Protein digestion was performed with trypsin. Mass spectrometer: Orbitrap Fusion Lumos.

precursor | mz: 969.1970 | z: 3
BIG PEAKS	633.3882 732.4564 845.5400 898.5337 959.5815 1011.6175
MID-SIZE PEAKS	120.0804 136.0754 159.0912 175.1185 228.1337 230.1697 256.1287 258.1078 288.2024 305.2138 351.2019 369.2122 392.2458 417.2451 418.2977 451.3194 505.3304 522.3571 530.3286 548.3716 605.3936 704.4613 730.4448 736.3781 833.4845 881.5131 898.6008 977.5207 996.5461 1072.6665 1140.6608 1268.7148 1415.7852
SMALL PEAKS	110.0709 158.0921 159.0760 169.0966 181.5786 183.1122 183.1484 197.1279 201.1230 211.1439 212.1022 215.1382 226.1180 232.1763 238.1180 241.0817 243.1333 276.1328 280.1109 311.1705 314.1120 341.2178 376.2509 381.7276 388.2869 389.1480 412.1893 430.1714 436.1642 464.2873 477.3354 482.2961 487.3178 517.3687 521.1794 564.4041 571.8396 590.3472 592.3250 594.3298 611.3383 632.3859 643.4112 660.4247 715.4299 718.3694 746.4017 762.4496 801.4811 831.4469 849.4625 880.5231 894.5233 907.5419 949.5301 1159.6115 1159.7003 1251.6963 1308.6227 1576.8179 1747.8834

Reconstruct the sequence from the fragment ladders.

Since the precursor at m/z 969.1970 has charge 3+, its neutral mass is 2904.569 Da.

In the y series, reading runs from the C-terminus and begins at water plus a proton (19.018):
y1 175.1185: +156.1007 = R
y2 288.2024: +113.0839 = L/I
y3 417.2451: +129.0427 = E
y4 530.3286: +113.0835 = L/I
y5 643.4112: +113.0826 = L/I
y6 730.4448: +87.0336 = S
y7 801.4811: +71.0363 = A
y8 898.5337: +97.0526 = P
y9 1011.6175: +113.0838 = L/I
y10 1140.6608: +129.0433 = E
y11 1268.7148: +128.0540 = Q
y12 1415.7852: +147.0704 = F
Between the last y ion and the whole peptide (MH+): 1489.79 = a gap, not read here

b ladder (N-terminus first), start = proton (1.007):
b1 392.2458: +391.2385 = S with the terminal +304.21
b2 505.3304: +113.0846 = L/I
b3 633.3882: +128.0578 = Q
b4 732.4564: +99.0682 = V
b5 845.5400: +113.0836 = L/I
b6 959.5815: +114.0415 = N
b7 1072.6665: +113.0850 = L/I
b8 1159.7003: +87.0338 = S

Between the cleavages of b 1159.7003 and y 1415.7852, by the precursor mass: 331.10 = a gap, not read here

Putting the steps together: [+304.2071]-SLQVLNLS<331.10>FQELPASLLELR. This is not a full sequence. Mass does not tell L from I, so L stands for either.

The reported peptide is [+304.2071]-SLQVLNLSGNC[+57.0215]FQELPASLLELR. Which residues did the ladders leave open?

Gap 331.10 -> GNC[+57.0215] (331.095)
The whole peptide comes to 2904.570 Da, against 2904.569 measured.

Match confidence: near certain
Matched peaks: {"175.1185": "y1", "288.2024": "y2", "417.2451": "y3", "530.3286": "y4", "643.4112": "y5", "730.4448": "y6", "801.4811": "y7", "898.5337": "y8", "1011.6175": "y9", "1140.6608": "y10", "1268.7148": "y11", "1415.7852": "y12", "392.2458": "b1", "505.3304": "b2", "633.3882": "b3", "732.4564": "b4", "845.5400": "b5", "959.5815": "b6", "1072.6665": "b7", "1159.7003": "b8", "158.0921": "y1-NH3", "880.5231": "y8-H2O", "881.5131": "y8-NH3", "1251.6963": "y11-NH3", "487.3178": "b2-H2O", "715.4299": "b4-NH3", "477.3354": "a2", "605.3936": "a3", "704.4613": "a4", "159.0760": "internal AS", "169.0966": "internal PA", "183.1122": "internal LS-H2O", "183.1484": "internal LP-CO", "201.1230": "internal LS", "211.1439": "internal LP", "215.1382": "internal EL-CO", "228.1337": "internal QV", "238.1180": "internal PAS-H2O", "243.1333": "internal EL", "256.1287": "internal PAS", "258.1078": "internal QE", "276.1328": "internal FQ", "341.2178": "internal LQV", "369.2122": "internal LPAS", "436.1642": "internal C[+57.0215]FQ", "482.2961": "internal PASLL", "611.3383": "internal PASLLE", "120.0804": "F immonium", "305.2138": "intact tag"}